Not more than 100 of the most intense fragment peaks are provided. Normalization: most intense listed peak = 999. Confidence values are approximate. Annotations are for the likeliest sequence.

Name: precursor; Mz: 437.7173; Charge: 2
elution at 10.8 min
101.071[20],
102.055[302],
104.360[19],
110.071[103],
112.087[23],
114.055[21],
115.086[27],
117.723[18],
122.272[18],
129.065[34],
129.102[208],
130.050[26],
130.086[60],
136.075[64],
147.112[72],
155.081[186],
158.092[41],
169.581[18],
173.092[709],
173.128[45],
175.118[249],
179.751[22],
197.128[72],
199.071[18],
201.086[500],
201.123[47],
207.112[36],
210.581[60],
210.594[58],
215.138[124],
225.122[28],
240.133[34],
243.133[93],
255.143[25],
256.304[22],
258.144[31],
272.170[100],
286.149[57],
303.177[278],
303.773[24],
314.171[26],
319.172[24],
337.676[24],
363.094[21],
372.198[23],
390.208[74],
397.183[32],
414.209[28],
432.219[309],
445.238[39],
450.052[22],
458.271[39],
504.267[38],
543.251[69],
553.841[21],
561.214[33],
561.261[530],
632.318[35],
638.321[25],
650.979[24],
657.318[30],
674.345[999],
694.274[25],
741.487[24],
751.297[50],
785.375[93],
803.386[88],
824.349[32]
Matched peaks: 175.118 is y(1) +R | 303.177 is y(2) +Q | 432.219 is y(3) +E | 561.261 is y(4) +E | 674.345 is y(5) +L | 337.676 is y(5)²⁺ | 803.386 is y(6) +E | 201.086 is b(2) +AE | 314.171 is b(3) +L | 158.092 is y(1)-NH3 | 286.149 is y(2)-NH3 | 414.209 is y(3)-H2O | 543.251 is y(4)-H2O | 657.318 is y(5)-NH3 | 785.375 is y(6)-H2O | 173.092 is a(2) | 215.138 is internal EL-CO | 225.122 is internal EL-H2O | 243.133 is internal EL | 101.071 is imm Q | 102.055 is imm E | 112.087 is imm R-NH3
Possible peptides:
1. AELEEQR, confident
Modified residues: none
Chemical formula: C35H59N11O15
Mass error: +1.0 ppm
Intensity explained: 69%
Bonds covered: 6 of 6
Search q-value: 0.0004
Measured neutral mass: 873.420 Da
Order not shown by the fragments: none

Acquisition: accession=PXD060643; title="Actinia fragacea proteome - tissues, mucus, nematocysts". The sample was prepared from Actinia fragacea. Conditions of this sample: material: nematocysts; extract: SDT buffer protein extract, trypsin digest. Digestion of the proteins employed trypsin. Note that the instrument was Q Exactive HF.